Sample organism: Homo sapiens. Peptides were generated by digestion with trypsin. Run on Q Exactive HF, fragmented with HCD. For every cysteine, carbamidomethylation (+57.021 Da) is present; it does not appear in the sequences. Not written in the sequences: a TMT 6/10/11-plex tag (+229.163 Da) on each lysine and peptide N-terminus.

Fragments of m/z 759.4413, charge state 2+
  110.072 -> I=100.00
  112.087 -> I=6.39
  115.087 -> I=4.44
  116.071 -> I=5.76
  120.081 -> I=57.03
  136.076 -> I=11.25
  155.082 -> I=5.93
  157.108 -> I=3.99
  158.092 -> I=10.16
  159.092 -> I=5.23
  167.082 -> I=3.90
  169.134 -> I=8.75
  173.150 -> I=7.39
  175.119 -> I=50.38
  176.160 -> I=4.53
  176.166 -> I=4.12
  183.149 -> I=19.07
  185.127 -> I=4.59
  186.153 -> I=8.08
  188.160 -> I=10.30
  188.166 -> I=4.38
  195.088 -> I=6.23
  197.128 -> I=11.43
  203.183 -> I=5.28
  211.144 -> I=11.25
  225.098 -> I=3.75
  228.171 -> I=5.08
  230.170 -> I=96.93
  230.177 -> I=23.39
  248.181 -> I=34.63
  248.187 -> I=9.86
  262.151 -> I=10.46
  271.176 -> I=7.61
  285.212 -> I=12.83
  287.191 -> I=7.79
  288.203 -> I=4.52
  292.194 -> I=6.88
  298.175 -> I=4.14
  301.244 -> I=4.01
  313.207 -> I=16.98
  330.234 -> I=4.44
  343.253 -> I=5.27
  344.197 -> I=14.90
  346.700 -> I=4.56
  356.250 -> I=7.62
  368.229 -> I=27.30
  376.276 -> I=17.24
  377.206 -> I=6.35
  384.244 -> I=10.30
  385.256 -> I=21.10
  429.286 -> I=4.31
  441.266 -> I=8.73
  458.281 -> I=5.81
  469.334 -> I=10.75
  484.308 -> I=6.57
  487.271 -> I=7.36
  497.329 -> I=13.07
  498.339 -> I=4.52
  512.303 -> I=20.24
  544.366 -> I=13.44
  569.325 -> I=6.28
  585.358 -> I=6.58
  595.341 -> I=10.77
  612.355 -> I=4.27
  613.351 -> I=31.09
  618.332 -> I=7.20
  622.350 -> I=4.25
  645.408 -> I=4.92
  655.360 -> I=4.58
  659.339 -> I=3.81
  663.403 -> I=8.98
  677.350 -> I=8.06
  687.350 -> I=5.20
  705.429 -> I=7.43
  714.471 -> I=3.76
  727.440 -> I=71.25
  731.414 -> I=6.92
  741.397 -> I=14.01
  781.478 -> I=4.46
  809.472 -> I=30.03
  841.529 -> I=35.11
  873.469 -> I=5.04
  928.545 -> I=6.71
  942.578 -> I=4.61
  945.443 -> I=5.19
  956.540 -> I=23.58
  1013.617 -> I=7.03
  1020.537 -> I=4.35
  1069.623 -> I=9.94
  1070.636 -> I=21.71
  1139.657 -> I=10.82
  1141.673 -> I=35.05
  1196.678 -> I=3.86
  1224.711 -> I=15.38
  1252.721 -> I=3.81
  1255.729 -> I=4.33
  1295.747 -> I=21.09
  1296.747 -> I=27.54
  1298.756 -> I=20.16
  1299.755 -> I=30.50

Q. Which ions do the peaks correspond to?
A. y1 = 175.119, y2 = 288.203, y3 = 385.256, y4 = 498.339, y5 = 645.408, y7 = 841.529, y8 = 942.578, y9 = 1013.617, y10 = 1070.636, y11 = 1141.673, b1 = 377.206, b5 = 677.350, b7 = 873.469, b8 = 1020.537, y1-H2O = 157.108, y1-NH3 = 158.092, y2-NH3 = 271.176, y3-NH3 = 368.229, b2-CH4SO = 384.244, b3-CH4SO = 441.266, b4-CH4SO = 512.303, b5-CH4SO = 613.351, b5-H2O = 659.339, b7-CH4SO = 809.472, b8-CH4SO = 956.540, b9-CH4SO = 1069.623, precursor-CH4SO++ = 727.440, internal TPV = 298.175, internal PVF = 344.197, Imm-R-NH3 = 112.087, Imm-F = 120.081, intact tag = 230.170

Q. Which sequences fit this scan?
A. M(ox)AGATPVFIPLR [0.99]

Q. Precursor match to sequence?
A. The calculated m/z equals 759.4392; accordingly, the error equals +2.8 ppm.

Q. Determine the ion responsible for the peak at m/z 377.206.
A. Assignment for m/z 377.206: b1, i.e. the first residue (M), charge 1+.

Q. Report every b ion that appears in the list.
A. b1, b5, b7 and b8.

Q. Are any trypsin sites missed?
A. None.